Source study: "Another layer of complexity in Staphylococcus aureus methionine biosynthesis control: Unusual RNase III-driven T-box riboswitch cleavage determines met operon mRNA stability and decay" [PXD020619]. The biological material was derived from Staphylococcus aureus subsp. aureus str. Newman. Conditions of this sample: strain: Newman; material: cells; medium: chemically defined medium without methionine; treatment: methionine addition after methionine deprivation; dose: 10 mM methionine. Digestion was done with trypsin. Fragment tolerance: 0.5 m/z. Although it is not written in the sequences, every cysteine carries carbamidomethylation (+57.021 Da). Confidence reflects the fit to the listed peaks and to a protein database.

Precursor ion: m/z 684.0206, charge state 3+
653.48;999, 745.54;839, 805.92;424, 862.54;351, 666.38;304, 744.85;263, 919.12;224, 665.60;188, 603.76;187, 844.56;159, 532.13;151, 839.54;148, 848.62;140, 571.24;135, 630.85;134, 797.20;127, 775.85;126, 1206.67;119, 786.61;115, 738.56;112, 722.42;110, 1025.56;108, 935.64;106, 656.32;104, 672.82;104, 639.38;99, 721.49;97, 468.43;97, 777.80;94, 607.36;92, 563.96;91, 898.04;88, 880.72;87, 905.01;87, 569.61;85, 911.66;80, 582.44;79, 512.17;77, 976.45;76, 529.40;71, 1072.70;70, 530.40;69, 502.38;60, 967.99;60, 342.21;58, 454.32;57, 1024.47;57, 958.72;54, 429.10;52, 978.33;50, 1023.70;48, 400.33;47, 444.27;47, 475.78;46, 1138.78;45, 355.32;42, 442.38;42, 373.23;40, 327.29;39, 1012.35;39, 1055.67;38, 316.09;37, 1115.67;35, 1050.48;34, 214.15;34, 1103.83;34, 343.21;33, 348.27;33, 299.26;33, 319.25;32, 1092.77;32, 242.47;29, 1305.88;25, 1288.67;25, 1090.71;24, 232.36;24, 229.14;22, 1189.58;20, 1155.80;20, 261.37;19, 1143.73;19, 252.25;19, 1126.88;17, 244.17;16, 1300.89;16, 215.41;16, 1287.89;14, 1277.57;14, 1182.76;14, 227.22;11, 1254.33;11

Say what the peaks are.
355.32 [y3 +VTK(+8)]; 468.43 [y4 +L]; 582.44 [y5 +N]; 745.54 [y6 +Y]; 844.56 [y7 +V]; 958.72 [y8 +N]; 1072.70 [y9 +N]; 1143.73 [y10 +A]; 665.60 [y11²⁺ +W]; 722.42 [y12²⁺ +N]; 786.61 [y13²⁺ +Q]; 607.36 [b5]; 721.49 [b6 +N]; 1092.77 [b9 +WAN]; 1206.67 [b10 +N]; 603.76 [b10²⁺]; 1305.88 [b11 +V]; 653.48 [b11²⁺]; 848.62 [b14²⁺ +YNL]; 898.04 [b15²⁺ +V]; 348.27 [b3-H2O]; 839.54 [b14-H2O²⁺]

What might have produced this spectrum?
YTTIQNWANNVYNLVTK(+8) [99%]

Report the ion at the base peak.
The peak at m/z 653.48 is assigned to b11²⁺, which represents the first 11 residues (YTTIQNWANNV), charge 2+.

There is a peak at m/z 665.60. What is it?
For m/z 665.60, the assignment is y11²⁺: the last 11 residues (WANNVYNLVTK), charge 2+.

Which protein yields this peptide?
Iron-sulfur cluster assembly SufBD family protein SAV0846 (SAV0846, Q99VF9), residues 258 to 274.

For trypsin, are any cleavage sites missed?
It has none.